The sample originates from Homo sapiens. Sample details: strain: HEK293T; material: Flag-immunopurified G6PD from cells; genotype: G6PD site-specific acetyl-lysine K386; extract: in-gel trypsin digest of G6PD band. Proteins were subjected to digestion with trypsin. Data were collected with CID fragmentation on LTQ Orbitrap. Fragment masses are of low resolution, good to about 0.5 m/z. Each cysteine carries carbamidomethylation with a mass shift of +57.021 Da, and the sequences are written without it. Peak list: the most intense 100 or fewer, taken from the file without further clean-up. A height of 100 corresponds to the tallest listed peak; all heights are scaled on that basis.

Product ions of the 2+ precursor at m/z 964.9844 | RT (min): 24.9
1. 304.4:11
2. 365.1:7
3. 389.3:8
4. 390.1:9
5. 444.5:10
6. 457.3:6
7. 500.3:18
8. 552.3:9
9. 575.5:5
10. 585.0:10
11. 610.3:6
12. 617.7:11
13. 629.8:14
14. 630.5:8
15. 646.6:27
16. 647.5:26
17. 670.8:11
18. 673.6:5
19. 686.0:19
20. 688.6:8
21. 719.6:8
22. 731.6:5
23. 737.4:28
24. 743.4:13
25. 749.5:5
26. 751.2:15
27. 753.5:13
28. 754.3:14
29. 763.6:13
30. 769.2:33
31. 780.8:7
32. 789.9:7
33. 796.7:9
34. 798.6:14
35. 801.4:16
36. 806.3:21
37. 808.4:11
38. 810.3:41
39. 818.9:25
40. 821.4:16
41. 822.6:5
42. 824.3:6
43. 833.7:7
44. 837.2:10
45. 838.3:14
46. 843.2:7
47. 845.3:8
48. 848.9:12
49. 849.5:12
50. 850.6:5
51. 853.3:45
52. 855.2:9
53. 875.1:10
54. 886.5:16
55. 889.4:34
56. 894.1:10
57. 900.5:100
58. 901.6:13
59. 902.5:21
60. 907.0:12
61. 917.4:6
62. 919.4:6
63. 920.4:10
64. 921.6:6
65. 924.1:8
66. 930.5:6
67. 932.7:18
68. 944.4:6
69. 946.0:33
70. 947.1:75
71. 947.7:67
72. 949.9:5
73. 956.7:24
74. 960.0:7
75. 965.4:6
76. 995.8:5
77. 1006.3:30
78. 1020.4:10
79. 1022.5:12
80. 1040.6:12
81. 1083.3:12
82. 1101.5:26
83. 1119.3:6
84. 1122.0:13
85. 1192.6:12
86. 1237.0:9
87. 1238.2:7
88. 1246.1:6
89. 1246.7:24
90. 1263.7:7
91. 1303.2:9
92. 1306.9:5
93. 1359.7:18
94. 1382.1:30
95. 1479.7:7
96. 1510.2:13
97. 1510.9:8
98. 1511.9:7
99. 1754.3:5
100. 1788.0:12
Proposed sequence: GSTTATFAAVVLYVEN[Deamidated]ER (strong, 95%)
Modifications: deamidation on N16; Elemental formula: C85H133N21O30; Precursor error: +0.8 ppm; Share of listed intensity explained: 16%; Measured neutral mass: 1927.954 Da; Residues the ladder does not order: G1-F7, V11-L12, Y13-V14, E17-R18
Interpreted peaks: y6 (810.3) | b10-H2O (889.4) | b14 (1382.1) | b8 (737.4) | y11-NH3 (1246.7) | y10 (1192.6) | y8 (1022.5) | y2 (304.4) | b9 (808.4) | a5 (390.1) | b15 (1510.9) | y5-NH3 (630.5) | y11 (1263.7)